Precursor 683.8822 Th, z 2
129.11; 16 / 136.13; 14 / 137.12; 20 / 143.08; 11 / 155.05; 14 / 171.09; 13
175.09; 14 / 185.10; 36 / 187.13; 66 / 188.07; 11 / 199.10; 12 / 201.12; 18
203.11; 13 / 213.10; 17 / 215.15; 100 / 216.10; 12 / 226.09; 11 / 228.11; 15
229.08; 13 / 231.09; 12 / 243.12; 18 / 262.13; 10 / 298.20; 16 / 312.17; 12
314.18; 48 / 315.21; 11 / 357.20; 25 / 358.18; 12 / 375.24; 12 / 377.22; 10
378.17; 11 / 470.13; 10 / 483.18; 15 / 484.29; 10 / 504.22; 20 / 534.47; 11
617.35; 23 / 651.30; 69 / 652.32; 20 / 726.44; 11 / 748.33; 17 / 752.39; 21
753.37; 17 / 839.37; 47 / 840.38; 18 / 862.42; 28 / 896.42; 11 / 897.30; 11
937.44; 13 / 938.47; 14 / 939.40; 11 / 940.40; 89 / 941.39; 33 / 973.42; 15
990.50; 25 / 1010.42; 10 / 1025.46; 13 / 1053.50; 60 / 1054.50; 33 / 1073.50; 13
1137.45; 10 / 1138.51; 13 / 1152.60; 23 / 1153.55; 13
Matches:
1. TLVITSTPASPNR[+10.0083]	99%
Modifications: a heavy SILAC label on R13
Calculated monoisotopic mass: 1365.7491 Da
Precursor mass error: +0.5 ppm
Share of listed intensity explained: 51%
From protein: Guanine nucleotide exchange factor for Rab-3A (RAB3IL1, Q8TBN0)
Protein positions: 159-171
Species: Homo sapiens
Order not fixed by the main ion series: T1-L2, P8-A9, S10-N12
Matched peaks:
129.11; 16 ? / 136.13; 14 ? / 137.12; 20 ? / 143.08; 11 ? / 155.05; 14 ? / 171.09; 13 ?
175.09; 14 ? / 185.10; 36 y1+ / 187.13; 66 a2+ / 188.07; 11 ? / 199.10; 12 ? / 201.12; 18 ?
203.11; 13 ? / 213.10; 17 ? / 215.15; 100 b2+ / 216.10; 12 ? / 226.09; 11 ? / 228.11; 15 ?
229.08; 13 ? / 231.09; 12 ? / 243.12; 18 ? / 262.13; 10 ? / 298.20; 16 ? / 312.17; 12 ?
314.18; 48 b3+ / 315.21; 11 ? / 357.20; 25 ? / 358.18; 12 ? / 375.24; 12 ? / 377.22; 10 ?
378.17; 11 y3-H2O+ / 470.13; 10 ? / 483.18; 15 y4+ / 484.29; 10 ? / 504.22; 20 ? / 534.47; 11 ?
617.35; 23 ? / 651.30; 69 y6+ / 652.32; 20 y6+ M+1 / 726.44; 11 ? / 748.33; 17 ? / 752.39; 21 y7+
753.37; 17 ? / 839.37; 47 y8+ / 840.38; 18 y8+ M+1 / 862.42; 28 ? / 896.42; 11 ? / 897.30; 11 ?
937.44; 13 ? / 938.47; 14 ? / 939.40; 11 ? / 940.40; 89 y9+ / 941.39; 33 y9+ M+1 / 973.42; 15 ?
990.50; 25 ? / 1010.42; 10 ? / 1025.46; 13 ? / 1053.50; 60 y10+ / 1054.50; 33 y10+ M+1 / 1073.50; 13 ?
1137.45; 10 ? / 1138.51; 13 ? / 1152.60; 23 y11+ / 1153.55; 13 y11+ M+1

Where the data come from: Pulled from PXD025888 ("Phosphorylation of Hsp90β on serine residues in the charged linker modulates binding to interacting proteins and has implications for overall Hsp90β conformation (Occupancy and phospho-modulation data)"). The sample material stems from Homo sapiens. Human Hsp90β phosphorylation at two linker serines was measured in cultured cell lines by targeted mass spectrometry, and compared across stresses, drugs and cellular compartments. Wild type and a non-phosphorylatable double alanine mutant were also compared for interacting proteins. What were the spectra measured on? Orbitrap Fusion. Low-resolution MS/MS; allow 0.5 m/z on fragment masses.